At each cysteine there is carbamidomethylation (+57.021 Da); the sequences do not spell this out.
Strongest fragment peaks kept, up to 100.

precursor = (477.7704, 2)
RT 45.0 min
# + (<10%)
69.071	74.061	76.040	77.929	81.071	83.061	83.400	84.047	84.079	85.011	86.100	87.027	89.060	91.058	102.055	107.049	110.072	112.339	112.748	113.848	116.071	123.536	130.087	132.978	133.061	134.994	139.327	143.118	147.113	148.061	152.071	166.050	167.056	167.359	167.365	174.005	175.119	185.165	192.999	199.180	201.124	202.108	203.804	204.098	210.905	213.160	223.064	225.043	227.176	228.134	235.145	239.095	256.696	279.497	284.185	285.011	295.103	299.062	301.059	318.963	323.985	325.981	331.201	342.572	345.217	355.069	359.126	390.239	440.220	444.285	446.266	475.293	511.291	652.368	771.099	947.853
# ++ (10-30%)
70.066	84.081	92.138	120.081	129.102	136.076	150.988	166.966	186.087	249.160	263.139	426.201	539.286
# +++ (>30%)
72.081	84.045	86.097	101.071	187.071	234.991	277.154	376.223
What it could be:
* IYVYLVQG (98%)
Chemical formula: C47H71N9O12; Error: +4.2 ppm; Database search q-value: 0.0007; Residues whose order the peaks leave open: I1-Y2
Marked peaks:
72.081	imm V
76.040	y1+
84.045	imm Q-NH3
86.097	imm L/I
101.071	imm Q
136.076	imm Y
185.165	internal-LV-CO
186.087	y2-H2O+
187.071	y2-NH3+
204.098	y2+
213.160	internal-LV
228.134	internal-VQ
235.145	internal-YV-CO
249.160	a2+
263.139	internal-YV
277.154	b2+
376.223	b3+
426.201	internal-YVY
475.293	internal-VYLV
511.291	a4+
539.286	b4+
652.368	b5+

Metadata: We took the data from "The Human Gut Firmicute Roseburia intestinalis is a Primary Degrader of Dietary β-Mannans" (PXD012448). Sample origin: Roseburia intestinalis L1-82. The sample: strain: L1-82; genome: PRJNA30005; medium: YCFA with 0.5% acetylated galactoglucomannan; time: mid-exponential phase. Enzyme used for proteolysis: trypsin. Mass spectrometer: Q Exactive. Fragmentation method: HCD.